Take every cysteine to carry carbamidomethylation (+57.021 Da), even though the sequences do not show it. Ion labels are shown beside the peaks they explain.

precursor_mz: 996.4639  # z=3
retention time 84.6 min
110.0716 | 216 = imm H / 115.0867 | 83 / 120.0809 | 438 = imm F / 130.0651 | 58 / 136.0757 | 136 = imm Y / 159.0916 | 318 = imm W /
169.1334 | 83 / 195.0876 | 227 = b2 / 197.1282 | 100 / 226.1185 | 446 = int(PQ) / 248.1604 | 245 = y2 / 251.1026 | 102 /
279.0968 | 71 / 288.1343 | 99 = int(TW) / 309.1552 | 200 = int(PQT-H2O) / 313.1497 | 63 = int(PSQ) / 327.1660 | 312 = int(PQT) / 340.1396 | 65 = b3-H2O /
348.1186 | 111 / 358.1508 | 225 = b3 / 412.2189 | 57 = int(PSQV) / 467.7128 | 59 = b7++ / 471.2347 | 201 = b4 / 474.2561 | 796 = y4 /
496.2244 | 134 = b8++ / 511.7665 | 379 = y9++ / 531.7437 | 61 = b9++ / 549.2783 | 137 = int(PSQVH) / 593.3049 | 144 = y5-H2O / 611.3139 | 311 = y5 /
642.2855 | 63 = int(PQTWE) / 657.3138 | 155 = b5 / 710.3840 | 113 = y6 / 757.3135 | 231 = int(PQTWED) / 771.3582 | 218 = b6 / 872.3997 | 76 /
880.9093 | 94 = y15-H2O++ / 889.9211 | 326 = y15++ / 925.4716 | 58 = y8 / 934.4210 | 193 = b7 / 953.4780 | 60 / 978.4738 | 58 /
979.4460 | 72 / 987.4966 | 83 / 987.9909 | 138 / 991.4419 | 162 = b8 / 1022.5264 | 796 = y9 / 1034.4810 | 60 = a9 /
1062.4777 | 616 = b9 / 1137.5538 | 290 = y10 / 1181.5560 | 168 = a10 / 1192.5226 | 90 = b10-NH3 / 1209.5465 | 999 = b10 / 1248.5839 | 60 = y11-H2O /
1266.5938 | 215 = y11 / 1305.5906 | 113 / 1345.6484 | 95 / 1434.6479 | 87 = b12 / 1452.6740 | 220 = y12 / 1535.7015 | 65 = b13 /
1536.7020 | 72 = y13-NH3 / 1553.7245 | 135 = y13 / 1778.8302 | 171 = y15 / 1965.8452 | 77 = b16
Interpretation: HGYIWNYGAFPQTWEDPSQVHPETK [0.99]
Mods: none
Calculated mass: 2986.3675 Da
Mass error: +0.8 ppm
Intensity explained: 89%
Species: Phaffia rhodozyma
Measured neutral mass: 2986.370 Da
Termini: one end was not made by the enzyme

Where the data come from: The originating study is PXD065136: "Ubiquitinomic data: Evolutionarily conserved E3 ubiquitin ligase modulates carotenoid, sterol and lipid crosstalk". The sample analysed here came from Phaffia rhodozyma. The study asks how the E3 ubiquitin ligase PTR1 regulates carotenoid, sterol and lipid metabolism in the astaxanthin-producing yeast Xanthophyllomyces dendrorhous. Ubiquitinated peptides from wild-type strain CBS 6938 cells were compared with those from a PTR1-disrupted mutant. Recorded for this sample: strain: CBS 6938; genotype: wild type; material: cells; time: 12 h culture; extract: K-ε-GG ubiquitin remnant peptide enrichment. Enzyme: trypsin. Mass spectrometer Q Exactive HF-X, fragmentation HCD.